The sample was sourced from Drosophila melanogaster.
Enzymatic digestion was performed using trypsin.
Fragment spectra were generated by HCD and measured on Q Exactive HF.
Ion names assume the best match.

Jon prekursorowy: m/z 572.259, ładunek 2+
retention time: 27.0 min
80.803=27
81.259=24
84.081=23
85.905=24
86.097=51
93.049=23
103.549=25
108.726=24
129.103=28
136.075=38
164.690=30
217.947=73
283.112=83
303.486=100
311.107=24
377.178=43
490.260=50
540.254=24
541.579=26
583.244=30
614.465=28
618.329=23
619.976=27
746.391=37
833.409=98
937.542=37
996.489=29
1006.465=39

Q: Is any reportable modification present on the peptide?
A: Yes, oxidation on M1.

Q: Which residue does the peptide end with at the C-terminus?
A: R, arginine.

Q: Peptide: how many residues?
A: The peptide has 9 residues.

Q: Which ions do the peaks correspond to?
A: 377.178 is y3 | 490.260 is y4 | 618.329 is y5 | 746.391 is y6 | 833.409 is y7 | 996.489 is y8 | 311.107 is b2 | 283.112 is a2 | 86.097 is Imm-L/I | 136.075 is Imm-Y

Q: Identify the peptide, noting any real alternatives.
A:
1. M(+15.99)YSQQLSDR, probability 0.99

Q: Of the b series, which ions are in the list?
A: b2.

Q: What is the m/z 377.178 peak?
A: The peak at m/z 377.178 belongs to y3, i.e. the last 3 residues (SDR), charge 1+.

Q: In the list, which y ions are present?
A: y3, y4, y5, y6, y7 and y8.

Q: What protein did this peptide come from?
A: GH10162p (Sou, Q9W2N5), residues 218 to 226.